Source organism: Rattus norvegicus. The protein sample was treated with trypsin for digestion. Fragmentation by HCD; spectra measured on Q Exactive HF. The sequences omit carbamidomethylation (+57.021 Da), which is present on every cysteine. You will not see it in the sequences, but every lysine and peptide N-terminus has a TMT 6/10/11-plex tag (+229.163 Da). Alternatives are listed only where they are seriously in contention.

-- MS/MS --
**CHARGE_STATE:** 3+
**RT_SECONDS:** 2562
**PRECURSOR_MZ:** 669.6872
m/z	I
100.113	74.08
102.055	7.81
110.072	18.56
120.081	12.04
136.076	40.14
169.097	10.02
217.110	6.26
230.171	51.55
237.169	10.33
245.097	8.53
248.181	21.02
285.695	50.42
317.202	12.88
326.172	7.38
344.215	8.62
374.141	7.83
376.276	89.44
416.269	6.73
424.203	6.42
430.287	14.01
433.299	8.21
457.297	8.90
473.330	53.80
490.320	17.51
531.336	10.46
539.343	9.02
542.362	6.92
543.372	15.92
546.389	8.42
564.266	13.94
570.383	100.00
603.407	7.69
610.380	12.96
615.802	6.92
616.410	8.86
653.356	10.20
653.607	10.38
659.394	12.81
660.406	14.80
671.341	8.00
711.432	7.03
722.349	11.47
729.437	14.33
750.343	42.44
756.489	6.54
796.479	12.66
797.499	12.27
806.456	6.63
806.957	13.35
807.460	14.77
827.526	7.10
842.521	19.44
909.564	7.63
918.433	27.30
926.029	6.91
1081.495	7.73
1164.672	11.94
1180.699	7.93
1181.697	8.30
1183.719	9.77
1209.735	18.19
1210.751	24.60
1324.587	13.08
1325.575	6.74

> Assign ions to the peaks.
376.28	y1 +K
473.33	y2 +P
237.17	y2++
570.38	y3 +P
285.70	y3++
797.50	y6 +GGL
317.20	b1 +S
564.27	b3 +CS
750.34	b4 +W
918.43	b6 +PA
1081.50	b7 +Y
1324.59	b10 +EGG
722.35	a4
169.10	internal PA
102.06	imm. E
136.08	imm. Y
230.17	cleaved tag

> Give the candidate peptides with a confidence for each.
SCSWPAYEGGLPPK [99%]

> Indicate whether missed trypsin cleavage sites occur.
Missed sites: 0.